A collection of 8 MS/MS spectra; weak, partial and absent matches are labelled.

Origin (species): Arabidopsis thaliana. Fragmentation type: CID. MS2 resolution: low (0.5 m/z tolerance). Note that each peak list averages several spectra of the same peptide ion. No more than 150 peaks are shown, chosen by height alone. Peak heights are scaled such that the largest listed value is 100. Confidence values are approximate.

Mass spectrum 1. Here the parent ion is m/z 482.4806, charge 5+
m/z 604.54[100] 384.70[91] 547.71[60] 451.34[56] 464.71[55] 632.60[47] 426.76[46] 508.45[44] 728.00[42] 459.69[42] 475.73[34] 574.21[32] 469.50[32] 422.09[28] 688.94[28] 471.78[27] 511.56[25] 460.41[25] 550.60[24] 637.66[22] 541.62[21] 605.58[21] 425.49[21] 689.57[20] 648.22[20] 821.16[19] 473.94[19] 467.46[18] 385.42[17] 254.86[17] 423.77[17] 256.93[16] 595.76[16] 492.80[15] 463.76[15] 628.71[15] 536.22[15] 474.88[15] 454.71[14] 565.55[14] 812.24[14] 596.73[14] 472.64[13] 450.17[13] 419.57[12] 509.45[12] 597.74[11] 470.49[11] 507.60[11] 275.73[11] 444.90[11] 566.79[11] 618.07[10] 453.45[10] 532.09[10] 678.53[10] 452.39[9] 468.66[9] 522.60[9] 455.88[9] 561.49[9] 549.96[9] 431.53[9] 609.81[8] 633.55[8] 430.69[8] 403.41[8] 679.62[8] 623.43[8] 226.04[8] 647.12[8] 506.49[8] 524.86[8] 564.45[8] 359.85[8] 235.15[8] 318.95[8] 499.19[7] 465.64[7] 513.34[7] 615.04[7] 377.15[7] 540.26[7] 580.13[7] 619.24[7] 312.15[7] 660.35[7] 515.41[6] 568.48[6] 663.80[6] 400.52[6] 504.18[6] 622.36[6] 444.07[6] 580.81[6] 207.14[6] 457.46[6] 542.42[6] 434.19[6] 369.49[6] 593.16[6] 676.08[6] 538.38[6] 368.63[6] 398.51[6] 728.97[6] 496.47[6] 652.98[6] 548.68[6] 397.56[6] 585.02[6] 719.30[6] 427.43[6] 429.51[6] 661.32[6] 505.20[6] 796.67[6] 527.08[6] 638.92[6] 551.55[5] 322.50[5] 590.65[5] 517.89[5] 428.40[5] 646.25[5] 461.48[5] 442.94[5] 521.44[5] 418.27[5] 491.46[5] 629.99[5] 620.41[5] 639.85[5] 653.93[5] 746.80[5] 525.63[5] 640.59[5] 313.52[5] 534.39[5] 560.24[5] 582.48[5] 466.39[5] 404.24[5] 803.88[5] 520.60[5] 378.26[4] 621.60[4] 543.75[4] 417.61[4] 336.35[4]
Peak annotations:
451.34 → y(1) +K[+304.2054]
508.45 → y(2) +G
384.70 → y(4)++ +PY
609.81 → y(7)++ +TYW
426.76 → b(2)++ +[+304.2054]-K[+304.2054]D
728.00 → b(7)++
821.16 → b(8)++ +W
452.39 → y(1) iso1
509.45 → y(2) iso1
Candidates, best first: {"[+304.2054]-K[+304.2054]DLPQTYWPYGK[+304.2054]": "99%"}
Molecular formula: C93[13C]21H174N25[15N]3O28
Monoisotopic mass: 2407.3668 Da
Matched intensity: 17%
Backbone bonds with an ion: 6 of 11

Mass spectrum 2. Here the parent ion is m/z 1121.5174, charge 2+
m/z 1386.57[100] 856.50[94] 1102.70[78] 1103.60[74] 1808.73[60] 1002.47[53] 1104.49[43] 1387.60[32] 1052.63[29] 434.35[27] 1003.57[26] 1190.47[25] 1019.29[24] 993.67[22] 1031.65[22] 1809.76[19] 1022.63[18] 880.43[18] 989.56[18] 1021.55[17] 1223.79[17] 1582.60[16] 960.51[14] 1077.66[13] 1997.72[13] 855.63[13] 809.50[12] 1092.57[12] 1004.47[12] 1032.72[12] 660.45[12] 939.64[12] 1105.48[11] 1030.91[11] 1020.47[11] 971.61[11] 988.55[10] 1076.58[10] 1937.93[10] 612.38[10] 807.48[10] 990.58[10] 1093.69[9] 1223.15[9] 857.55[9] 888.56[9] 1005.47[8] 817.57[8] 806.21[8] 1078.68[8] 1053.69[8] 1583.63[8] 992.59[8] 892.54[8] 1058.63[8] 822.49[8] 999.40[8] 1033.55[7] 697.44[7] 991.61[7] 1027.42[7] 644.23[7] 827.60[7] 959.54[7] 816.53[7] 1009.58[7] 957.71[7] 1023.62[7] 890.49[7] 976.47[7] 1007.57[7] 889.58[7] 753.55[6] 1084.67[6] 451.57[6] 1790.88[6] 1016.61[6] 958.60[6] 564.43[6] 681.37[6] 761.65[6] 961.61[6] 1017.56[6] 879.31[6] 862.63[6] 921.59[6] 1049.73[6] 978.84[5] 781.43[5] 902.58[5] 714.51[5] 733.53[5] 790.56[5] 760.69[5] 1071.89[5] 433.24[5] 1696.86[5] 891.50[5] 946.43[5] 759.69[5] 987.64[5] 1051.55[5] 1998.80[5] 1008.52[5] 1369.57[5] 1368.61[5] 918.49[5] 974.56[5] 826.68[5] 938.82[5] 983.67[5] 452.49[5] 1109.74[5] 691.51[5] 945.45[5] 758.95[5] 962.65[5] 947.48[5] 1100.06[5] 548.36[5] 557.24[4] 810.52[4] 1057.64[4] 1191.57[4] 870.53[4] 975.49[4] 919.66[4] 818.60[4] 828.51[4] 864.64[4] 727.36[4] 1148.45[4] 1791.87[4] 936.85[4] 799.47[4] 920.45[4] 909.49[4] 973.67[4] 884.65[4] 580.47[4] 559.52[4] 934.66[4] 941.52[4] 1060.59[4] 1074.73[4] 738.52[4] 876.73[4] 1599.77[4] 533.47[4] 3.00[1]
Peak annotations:
1019.29 → y(9)
1190.47 → y(11) +GN
1386.57 → y(13) +PV
1808.73 → y(17)
434.35 → b(1) +[+304.2054]-E
856.50 → b(5)
1052.63 → b(7) +PV
1109.74 → b(8) +G
1223.79 → b(9) +N
1696.86 → b(13)
1368.61 → y(13)-H2O
1369.57 → y(13)-NH3
1790.88 → y(17)-H2O
660.45 → b(3) or y(6)
1582.60 → y(15) or b(12)
857.55 → b(5) iso1
1020.47 → y(9) iso1
1053.69 → b(7) iso1
1191.57 → y(11) iso1
1387.60 → y(13) iso1
1809.76 → y(17) iso1
Candidates, best first: {"[+304.2054]-EPEPVPVGNPM[+15.9949]DNSGYGY": "90%"}
Molecular formula: C91[13C]7H144N23[15N]O34S
Monoisotopic mass: 2241.0203 Da
Matched intensity: 31%
Backbone bonds with an ion: 6 of 17

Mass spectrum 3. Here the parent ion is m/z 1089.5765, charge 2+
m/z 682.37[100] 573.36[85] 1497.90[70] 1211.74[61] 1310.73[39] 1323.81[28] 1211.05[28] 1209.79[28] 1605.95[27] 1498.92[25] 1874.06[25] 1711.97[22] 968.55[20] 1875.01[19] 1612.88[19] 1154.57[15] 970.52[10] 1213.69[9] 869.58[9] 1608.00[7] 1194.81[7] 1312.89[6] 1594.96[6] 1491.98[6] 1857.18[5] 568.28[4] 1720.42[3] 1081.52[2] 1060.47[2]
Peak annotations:
573.36 → y(5)
1154.57 → y(11)
1211.74 → y(12) +G
1310.73 → y(13) +V
682.37 → b(3) +[+304.2054]-YVD
1081.52 → b(8)
1209.79 → b(9) +Q
1605.95 → b(13)
1194.81 → y(12)-NH3
1594.96 → y(16)-NH3
Candidates, best first: {"[+304.2054]-YVDSVVGGQIAPDNNIGR": "90%"}
Molecular formula: C87[13C]7H152N27[15N]O31
Monoisotopic mass: 2177.1383 Da
Matched intensity: 54%
Backbone bonds with an ion: 7 of 17

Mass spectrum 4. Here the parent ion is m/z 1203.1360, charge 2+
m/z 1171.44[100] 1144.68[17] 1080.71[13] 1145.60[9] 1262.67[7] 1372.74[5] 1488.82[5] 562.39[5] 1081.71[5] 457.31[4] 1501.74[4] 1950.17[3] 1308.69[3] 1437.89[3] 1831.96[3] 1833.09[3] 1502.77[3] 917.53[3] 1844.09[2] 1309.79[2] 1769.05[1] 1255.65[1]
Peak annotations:
457.31 → y(4)
917.53 → y(8)
1144.68 → y(10) +NL
1372.74 → y(12) +ID
1501.74 → y(13) +E
1844.09 → y(17)
562.39 → b(3) +[+304.2054]-AGE
1488.82 → b(12)
1831.96 → b(15)-H2O
1145.60 → y(10) iso1
1502.77 → y(13) iso1
Candidates, best first: {"[+304.2054]-AGELSAAEIDNLM[+15.9949]TIVANPR": "90%"}
Molecular formula: C95[13C]7H173N28[15N]O35S
Monoisotopic mass: 2404.2575 Da
Matched intensity: 30%
Backbone bonds with an ion: 6 of 19

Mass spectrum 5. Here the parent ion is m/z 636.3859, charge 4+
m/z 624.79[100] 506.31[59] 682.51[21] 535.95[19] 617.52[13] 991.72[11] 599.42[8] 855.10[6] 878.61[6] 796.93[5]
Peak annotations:
506.31 → y(4)++
878.61 → b(5)
991.72 → b(6) +L
624.79 → b(8)++ +QE
Candidates, best first: {"[+304.2054]-ELTETLQEIIGAGK[+304.2054]K[+304.2054]": "60%"}

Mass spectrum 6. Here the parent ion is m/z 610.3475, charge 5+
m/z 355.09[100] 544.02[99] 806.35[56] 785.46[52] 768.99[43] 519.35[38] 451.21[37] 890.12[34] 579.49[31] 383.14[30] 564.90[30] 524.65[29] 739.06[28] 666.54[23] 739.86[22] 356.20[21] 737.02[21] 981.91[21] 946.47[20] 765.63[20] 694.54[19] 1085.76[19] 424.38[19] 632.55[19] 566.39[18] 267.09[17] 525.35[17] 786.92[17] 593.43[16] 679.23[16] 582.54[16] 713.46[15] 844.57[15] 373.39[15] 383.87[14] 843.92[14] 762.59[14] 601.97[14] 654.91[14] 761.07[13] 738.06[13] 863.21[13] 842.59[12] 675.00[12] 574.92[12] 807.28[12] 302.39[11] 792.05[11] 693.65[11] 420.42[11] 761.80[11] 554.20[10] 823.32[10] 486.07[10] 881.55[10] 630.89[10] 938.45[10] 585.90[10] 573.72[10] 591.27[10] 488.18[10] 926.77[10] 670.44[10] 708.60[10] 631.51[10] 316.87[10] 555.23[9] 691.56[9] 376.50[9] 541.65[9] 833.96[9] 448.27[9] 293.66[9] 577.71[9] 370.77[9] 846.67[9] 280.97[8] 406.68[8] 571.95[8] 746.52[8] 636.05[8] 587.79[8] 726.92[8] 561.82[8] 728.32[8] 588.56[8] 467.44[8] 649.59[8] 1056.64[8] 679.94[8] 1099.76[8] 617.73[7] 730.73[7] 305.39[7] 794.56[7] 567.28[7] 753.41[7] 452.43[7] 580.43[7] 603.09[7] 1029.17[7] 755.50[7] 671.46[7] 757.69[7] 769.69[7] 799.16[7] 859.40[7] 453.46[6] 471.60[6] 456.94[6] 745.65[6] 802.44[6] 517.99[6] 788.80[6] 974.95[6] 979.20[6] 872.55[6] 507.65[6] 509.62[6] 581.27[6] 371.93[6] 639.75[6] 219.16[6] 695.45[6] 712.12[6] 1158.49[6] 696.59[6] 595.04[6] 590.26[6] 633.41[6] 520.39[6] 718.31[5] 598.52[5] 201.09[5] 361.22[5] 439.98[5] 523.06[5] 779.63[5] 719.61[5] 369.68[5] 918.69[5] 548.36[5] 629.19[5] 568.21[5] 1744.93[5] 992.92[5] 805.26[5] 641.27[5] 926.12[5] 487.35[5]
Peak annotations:
451.21 → y(1) +K[+304.2054]
566.39 → y(2) +D
694.54 → y(4) +GA
765.63 → y(5) +A
383.14 → y(5)++
439.98 → y(6)++ +I
554.20 → y(8)++ +DL
739.06 → y(11)++ +ELQ
788.80 → y(12)++ +V
946.47 → y(15)++ +LSD
981.91 → y(16)++ +A
420.42 → b(1) +[+304.2054]-D
519.35 → b(2) +V
632.55 → b(3) +I
745.65 → b(4) +L
544.02 → b(7)++ +NNL
579.49 → b(8)++ +A
737.02 → b(11)++ +LSD
786.92 → b(12)++ +V
1085.76 → b(17)++
548.36 → y(2)-H2O
520.39 → b(2) iso1
567.28 → y(2) iso1
633.41 → b(3) iso1
695.45 → y(4) iso1
Candidates, best first: {"[+304.2054]-DVILNNLALSDVELQDLIAGADK[+304.2054]": "99%"}
Molecular formula: C120[13C]14H227N33[15N]2O44
Monoisotopic mass: 3046.7012 Da
Matched intensity: 26%
Backbone bonds with an ion: 14 of 22

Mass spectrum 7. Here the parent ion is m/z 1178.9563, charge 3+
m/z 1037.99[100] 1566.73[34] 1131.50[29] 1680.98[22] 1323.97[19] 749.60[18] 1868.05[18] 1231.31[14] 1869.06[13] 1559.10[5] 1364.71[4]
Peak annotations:
1131.50 → y(10)
1868.05 → y(16)
749.60 → b(8)++
1037.99 → b(13)++
1231.31 → b(17)++
1323.97 → b(19)++ +GQ
1566.73 → b(23)++
1680.98 → b(25)++ +VE
1869.06 → y(16) iso1
Candidates, best first: {"[+304.2054]-K[+304.2054]TTQALVFGIYDEPMTGGQC[+57.0215]NLVVER": "90%"}
Molecular formula: C141[13C]14H252N40[15N]2O47S2
Monoisotopic mass: 3533.8472 Da
Matched intensity: 96%
Backbone bonds with an ion: 8 of 25

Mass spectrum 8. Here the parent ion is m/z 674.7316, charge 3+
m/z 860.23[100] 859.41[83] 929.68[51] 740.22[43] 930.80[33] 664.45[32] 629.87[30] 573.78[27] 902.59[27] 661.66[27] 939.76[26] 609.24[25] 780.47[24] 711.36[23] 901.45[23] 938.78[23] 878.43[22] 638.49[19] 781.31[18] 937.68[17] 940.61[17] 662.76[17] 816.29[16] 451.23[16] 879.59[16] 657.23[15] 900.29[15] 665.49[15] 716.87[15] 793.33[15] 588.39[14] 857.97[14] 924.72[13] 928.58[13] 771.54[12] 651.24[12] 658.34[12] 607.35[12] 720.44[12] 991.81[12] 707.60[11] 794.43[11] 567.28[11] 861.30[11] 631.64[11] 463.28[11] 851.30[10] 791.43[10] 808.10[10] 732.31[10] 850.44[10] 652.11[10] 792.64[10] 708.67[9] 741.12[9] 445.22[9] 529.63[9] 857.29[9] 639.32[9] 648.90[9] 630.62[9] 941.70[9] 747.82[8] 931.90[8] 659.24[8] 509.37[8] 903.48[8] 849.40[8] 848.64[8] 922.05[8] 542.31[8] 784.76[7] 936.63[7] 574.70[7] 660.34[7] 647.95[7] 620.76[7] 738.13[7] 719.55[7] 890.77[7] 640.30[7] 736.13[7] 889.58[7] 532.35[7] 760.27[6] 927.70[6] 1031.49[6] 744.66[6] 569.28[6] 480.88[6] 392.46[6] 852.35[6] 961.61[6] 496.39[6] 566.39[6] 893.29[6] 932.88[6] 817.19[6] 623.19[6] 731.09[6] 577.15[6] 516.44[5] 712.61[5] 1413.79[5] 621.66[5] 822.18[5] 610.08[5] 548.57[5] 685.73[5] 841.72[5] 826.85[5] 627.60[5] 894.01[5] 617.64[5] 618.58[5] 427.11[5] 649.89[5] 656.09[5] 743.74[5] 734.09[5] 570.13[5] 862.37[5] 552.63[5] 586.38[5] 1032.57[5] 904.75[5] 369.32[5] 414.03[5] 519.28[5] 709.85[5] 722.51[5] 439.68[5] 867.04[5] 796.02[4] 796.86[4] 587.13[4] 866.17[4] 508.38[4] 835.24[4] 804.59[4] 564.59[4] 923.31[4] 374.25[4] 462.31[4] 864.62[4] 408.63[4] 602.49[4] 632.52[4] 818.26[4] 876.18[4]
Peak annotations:
607.35 → y(2) +K[+304.2054]R
720.44 → y(3) +L
791.43 → y(4) +A
878.43 → y(5) +S
991.81 → y(6) +I
567.28 → y(8)++ +AA
780.47 → y(12)++
816.29 → y(13)++ +A
463.28 → b(2) +[+304.2054]-SA
889.58 → b(6)
1031.49 → b(8) +AA
924.72 → b(13)++
445.22 → b(2)-H2O or b(6)++
732.31 → y(11)++ or a(5)
879.59 → y(5) iso1
1032.57 → b(8) iso1
Candidates, best first: {"[+304.2054]-SAPAEEAAISALK[+304.2054]R": "99%"}
Molecular formula: C74[13C]14H152N24[15N]2O27
Monoisotopic mass: 2021.1731 Da
Matched intensity: 12%
Backbone bonds with an ion: 9 of 13